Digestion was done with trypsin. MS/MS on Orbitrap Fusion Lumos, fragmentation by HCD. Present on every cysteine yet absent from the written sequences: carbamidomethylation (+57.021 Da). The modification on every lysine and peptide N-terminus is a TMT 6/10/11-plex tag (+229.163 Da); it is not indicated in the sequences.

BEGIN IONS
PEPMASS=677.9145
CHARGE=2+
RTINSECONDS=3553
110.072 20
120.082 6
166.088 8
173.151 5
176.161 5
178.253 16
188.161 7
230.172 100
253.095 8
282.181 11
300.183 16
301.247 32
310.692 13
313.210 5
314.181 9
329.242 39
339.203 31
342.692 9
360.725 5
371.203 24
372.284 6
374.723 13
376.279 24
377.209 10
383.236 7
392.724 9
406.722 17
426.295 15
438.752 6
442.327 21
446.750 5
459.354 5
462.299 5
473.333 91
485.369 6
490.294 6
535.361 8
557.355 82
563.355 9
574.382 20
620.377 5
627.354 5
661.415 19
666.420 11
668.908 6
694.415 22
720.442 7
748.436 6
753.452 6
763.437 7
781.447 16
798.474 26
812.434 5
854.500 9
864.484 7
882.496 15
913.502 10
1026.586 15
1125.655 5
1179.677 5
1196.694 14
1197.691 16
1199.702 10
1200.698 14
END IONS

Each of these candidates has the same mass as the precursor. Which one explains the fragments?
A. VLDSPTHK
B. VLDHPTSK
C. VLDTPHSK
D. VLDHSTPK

VLDHSTPK, choice D. Matched b and y ions by option: 7 for A, 10 for B, 8 for C and 13 for D.

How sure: high
Peak identities: 110.072 -> immonium H, 230.172 -> whole tag, 253.095 -> DH internal, 301.247 -> a(1), 329.242 -> b(1), 376.279 -> y(1), 442.327 -> b(2), 473.333 -> y(2), 557.355 -> b(3), 574.382 -> y(3), 661.415 -> y(4), 666.420 -> a(4), 668.908 -> p-H2O^2+, 694.415 -> b(4), 753.452 -> a(5), 763.437 -> b(5)-H2O, 781.447 -> b(5), 798.474 -> y(5), 854.500 -> a(6), 864.484 -> b(6)-H2O, 882.496 -> b(6), 913.502 -> y(6), 1026.586 -> y(7)